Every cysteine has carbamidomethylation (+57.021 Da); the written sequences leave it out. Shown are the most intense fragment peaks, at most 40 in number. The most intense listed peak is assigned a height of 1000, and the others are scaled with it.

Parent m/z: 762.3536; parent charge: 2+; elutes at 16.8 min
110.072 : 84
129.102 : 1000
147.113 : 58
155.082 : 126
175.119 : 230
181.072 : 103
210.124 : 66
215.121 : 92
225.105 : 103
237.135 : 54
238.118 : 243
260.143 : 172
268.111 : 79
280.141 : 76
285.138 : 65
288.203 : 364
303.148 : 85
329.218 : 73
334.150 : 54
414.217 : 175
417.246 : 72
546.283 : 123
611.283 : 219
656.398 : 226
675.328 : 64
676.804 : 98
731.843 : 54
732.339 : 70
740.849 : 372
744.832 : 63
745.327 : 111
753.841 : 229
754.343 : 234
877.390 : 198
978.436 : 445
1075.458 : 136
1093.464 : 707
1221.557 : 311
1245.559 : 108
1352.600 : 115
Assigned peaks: 175.119 [y1 +R]; 288.203 [y2 +I]; 417.246 [y3 +E]; 546.283 [y4 +E]; 675.328 [y5 +E]; 877.390 [y7 +DS]; 1093.464 [y9 +DT]; 1221.557 [y10 +K]; 611.283 [y10++]; 1352.600 [y11 +M]; 676.804 [y11++]; 303.148 [b2 +(+43.01)-KM]; 1075.458 [y9-H2O]; 285.138 [b2-H2O]; 414.217 [b3-NH3]; 753.841 [p-NH3++]; 260.143 [internal MK]; 754.343 [p-NH3++ isotope]
Likeliest peptide: (+43.01)-KMKDTDSEEEIR (0.99)
Formula: C60H102N18O26S
Calculated monoisotopic mass: 1522.6933 Da
Matched intensity: 50%
Bonds covered: 9 of 11

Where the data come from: Organism(s): Homo sapiens. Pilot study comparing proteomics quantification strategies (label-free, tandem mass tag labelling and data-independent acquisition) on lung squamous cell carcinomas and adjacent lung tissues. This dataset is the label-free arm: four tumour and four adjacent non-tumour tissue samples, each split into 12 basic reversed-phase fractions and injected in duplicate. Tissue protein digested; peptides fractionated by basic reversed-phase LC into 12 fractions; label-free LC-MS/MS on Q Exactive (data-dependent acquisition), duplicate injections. Conditions of this sample: material: lung tissue; clinical group: adjacent non-tumor lung; method: label-free LC-MS/MS, Q Exactive, basic reversed-phase fractionation; fraction: bRPLC fraction 04. The protease here was trypsin. Ion dissociation was performed by HCD.